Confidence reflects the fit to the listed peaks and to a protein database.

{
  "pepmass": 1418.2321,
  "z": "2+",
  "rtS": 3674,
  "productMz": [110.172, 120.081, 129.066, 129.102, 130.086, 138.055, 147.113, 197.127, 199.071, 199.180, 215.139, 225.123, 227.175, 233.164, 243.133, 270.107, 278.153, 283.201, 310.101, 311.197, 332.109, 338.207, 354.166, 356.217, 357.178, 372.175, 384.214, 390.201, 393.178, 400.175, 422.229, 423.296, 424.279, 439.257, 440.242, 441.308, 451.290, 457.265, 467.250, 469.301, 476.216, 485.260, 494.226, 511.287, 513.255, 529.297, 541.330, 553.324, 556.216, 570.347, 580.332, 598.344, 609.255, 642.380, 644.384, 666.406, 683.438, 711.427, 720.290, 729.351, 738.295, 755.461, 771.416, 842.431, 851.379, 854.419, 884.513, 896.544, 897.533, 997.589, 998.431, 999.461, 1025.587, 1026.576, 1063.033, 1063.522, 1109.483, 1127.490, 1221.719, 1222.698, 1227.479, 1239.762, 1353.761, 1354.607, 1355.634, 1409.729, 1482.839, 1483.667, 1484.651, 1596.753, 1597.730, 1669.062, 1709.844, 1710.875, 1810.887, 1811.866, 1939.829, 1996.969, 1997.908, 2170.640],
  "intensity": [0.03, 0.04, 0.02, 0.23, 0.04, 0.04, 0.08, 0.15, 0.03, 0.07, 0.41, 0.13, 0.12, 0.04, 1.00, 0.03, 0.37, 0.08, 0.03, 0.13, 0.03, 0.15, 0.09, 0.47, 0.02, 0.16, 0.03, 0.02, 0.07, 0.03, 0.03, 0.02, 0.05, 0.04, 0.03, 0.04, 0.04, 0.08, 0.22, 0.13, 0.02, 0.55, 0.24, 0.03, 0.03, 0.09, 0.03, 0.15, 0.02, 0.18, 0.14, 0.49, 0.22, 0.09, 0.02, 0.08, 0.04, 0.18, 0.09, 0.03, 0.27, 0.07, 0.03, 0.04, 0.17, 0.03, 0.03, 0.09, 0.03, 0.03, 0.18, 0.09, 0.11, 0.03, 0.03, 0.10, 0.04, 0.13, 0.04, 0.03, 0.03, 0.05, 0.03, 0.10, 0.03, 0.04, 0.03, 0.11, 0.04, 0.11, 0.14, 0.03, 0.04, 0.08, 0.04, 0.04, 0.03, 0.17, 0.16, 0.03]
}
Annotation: 120.081 -> Imm-F, 129.102 -> y1-H2O, 130.086 -> y1-NH3, 147.113 -> y1, 199.180 -> int. LL-CO, 215.139 -> a2, 225.123 -> b2-H2O, 227.175 -> int. LL, 243.133 -> b2, 278.153 -> y2, 332.109 -> int. DTD, 338.207 -> b3-H2O, 354.166 -> int. EIE-H2O, 356.217 -> b3, 357.178 -> int. LEN, 372.175 -> int. EIE, 390.201 -> int. IEF, 393.178 -> y3, 457.265 -> a4, 467.250 -> b4-H2O, 469.301 -> int. IELL, 476.216 -> y4-H2O, 485.260 -> b4, 494.226 -> y4, 570.347 -> a5, 580.332 -> b5-H2O, 598.344 -> b5, 609.255 -> y5, 683.438 -> a6, 711.427 -> b6, 720.290 -> y6-H2O, 738.295 -> y6, 851.379 -> y7, 896.544 -> b8, 997.589 -> a9, 1025.587 -> b9, 1063.033 -> y18++, 1109.483 -> y9-H2O, 1127.490 -> y9, 1221.719 -> b11-H2O, 1222.698 -> b11-NH3, 1354.607 -> y11, 1409.729 -> prec-NH3++, 1483.667 -> y12, 1596.753 -> y13, 1709.844 -> y14, 1810.887 -> y15
What it could be:
1. LEIELLKGETILENIEFLEDTDMK | very strong
Modified residues: none
Mass error: -0.5 ppm
Share of listed intensity explained: 72%
Backbone bonds with an ion: 19 of 23
From protein: Vascular cell adhesion protein 1 (VCAM1, P19320)
Residues: 436-459
Measured neutral mass: 2834.450 Da
Residues the ladder does not order: L1-E2, K7-G8, N14-I15, E16-F17

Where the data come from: This one is from Homo sapiens. Digested with trypsin. Fragmentation mode: HCD.